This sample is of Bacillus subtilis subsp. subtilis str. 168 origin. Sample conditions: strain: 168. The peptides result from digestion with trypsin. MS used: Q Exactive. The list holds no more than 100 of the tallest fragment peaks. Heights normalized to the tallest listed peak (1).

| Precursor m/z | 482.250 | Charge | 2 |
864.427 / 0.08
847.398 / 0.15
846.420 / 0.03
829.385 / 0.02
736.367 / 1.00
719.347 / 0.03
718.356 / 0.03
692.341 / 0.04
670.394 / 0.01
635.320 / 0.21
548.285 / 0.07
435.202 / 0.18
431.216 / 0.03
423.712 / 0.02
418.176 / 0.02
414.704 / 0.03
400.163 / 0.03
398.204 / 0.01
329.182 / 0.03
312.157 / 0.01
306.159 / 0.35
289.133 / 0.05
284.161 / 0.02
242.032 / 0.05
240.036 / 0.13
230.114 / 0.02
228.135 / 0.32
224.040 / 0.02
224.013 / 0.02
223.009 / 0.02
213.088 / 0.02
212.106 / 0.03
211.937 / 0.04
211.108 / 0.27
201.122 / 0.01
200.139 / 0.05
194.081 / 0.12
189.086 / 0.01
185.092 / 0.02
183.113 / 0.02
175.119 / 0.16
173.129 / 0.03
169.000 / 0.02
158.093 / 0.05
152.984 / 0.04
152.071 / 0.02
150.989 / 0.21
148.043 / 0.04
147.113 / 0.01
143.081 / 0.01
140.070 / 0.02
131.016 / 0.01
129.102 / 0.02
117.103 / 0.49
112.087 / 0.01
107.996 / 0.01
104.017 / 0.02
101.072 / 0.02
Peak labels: imm Q at 101.072, imm R-17 at 112.087, y1-17 at 158.093, internal SI-28 at 173.129, y1 at 175.119, internal SI-18 at 183.113, internal TS at 189.086, a2 at 200.139, internal SI at 201.122, b2-17 at 211.108, b2 at 228.135, internal QT at 230.114, y2-17 at 289.133, y2 at 306.159, b3-17 at 312.157, b3 at 329.182, b4-18 at 398.204, y3-17 at 418.176, y7-18(2+) at 423.712, internal TSIE at 431.216, y3 at 435.202, y4 at 548.285, y5 at 635.320, y6-18 at 718.356, y6-17 at 719.347, y6 at 736.367, y7-18 at 846.420, y7-17 at 847.398, y7 at 864.427
Peptide: VQTSIEMR (prob. 0.99)
Modified residues: none; Chemical formula: C39H70N12O14S; Share of listed intensity explained: 68%; Bonds covered: 7 of 7; Protein match: Uridylate kinase (pyrH, O31749); Precursor neutral mass: 962.485 Da; Order not shown by the fragments: none